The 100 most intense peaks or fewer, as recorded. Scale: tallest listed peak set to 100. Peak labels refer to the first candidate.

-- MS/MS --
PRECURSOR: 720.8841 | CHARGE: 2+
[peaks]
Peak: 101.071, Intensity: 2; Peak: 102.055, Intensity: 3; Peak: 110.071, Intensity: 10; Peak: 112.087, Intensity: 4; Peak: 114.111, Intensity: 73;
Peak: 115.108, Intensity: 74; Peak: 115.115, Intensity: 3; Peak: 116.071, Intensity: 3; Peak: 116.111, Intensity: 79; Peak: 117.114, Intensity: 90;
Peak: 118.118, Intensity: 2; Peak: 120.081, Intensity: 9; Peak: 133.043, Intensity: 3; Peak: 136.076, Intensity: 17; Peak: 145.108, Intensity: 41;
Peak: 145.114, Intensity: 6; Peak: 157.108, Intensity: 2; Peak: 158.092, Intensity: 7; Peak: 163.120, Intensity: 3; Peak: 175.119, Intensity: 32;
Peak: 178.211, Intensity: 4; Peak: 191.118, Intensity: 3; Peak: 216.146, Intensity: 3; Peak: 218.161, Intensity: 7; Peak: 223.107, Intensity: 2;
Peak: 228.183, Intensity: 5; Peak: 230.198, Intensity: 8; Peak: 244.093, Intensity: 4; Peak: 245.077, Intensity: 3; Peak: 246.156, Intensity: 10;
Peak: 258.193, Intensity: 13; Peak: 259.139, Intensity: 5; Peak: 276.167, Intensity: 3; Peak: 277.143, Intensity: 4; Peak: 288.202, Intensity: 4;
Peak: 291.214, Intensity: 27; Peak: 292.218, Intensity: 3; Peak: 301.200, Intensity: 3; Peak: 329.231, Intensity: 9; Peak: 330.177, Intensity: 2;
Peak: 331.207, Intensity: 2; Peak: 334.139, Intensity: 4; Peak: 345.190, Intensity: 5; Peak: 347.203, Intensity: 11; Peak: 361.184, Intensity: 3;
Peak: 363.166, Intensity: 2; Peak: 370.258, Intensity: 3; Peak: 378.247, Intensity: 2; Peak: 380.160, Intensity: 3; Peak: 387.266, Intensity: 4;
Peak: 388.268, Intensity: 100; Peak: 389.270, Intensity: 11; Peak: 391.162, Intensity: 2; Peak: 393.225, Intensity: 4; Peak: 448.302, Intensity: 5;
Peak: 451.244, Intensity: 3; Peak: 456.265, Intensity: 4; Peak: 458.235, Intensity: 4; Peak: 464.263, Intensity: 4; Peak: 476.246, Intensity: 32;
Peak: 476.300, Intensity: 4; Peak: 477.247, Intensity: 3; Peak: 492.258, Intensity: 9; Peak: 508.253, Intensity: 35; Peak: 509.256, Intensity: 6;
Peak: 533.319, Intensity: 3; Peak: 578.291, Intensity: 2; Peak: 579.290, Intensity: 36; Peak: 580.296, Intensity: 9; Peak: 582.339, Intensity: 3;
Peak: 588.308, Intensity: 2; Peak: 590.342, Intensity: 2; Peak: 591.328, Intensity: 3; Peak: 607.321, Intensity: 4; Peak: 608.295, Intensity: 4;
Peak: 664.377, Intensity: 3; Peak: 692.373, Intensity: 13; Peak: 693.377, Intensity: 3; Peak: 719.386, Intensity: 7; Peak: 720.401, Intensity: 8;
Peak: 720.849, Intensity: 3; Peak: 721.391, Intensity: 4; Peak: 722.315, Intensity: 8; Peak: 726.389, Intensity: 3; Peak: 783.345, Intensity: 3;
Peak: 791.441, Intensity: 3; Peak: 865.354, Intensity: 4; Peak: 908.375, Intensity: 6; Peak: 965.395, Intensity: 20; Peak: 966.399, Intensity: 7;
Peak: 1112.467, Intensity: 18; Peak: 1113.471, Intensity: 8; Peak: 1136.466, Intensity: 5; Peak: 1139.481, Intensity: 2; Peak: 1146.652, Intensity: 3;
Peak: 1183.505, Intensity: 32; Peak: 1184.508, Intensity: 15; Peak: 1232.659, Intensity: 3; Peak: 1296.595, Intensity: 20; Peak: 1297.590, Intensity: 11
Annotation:
291.214  y1
388.268  y2
246.156  b1
393.225  b2
508.253  b3
579.290  b4
692.373  b5
791.441  b6
370.258  y2-H2O
218.161  a1
664.377  a5
334.139  int FDA
120.081  immonium F
145.108  intact tag
114.111  tag reporter
115.108  tag reporter
115.115  tag reporter
116.111  tag reporter
117.114  tag reporter
118.118  tag reporter 13C
292.218  y1 13C
389.270  y2 13C
509.256  b3 13C
580.296  b4 13C
693.377  b5 13C
Rank 1: [iTRAQ4plex]-TFDAIVM[Oxidation]DPK[iTRAQ4plex]
Estimated probability: 99%
Calculated monoisotopic mass: 1439.7574 Da
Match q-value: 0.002
Protein: Protein disulfide-isomerase A4 (Pdia4, P08003)
Organism: Mus musculus
Observed mass: 1439.754 Da

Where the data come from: Sample from Mus musculus. Experimental condition: material: sperm; itraq mix: Cmtm4 knockout and wild type. Digestion was done with trypsin. Data were collected on Q Exactive.